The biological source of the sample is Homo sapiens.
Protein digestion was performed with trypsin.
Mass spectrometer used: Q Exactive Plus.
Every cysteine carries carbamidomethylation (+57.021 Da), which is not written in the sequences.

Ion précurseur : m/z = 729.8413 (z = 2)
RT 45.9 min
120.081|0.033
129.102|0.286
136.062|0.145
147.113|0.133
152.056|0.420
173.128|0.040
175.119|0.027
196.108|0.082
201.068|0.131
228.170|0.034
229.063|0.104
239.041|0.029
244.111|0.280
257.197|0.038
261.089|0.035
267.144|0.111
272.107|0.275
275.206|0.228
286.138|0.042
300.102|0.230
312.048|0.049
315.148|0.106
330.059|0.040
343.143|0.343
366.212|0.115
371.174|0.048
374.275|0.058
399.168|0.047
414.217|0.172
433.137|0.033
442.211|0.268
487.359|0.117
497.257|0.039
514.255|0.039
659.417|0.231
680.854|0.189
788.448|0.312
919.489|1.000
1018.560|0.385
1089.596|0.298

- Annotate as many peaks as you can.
  - 919.49: y8+
- 1018.56: y9+
- 343.14: b4-H3PO4+
- 788.45: y7+
- 1089.60: y10+
- 129.10: y1-H2O+
- 272.11: b3-H3PO4+
- 442.21: b5-H3PO4+
- 275.21: y2+
- 680.85: p-H3PO4++
- 147.11: y1+
- 487.36: y4+
- 374.28: y3+
- 286.14: internal-GDL
- 257.20: y2-H2O+
- 261.09: internal-ME
- 228.17: internal-VK
- 433.14: internal-MEGD
- 239.04: b2+

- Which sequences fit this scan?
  {"AS(ph)MAVMEGDLVKK": "99%"}

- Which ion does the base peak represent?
  The peak at m/z 919.489 is the ion y8+, which here means the last 8 residues (MEGDLVKK), charge 1+.

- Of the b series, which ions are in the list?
  b2.

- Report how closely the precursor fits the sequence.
  Calculated m/z: 729.8402; error: +1.4 ppm.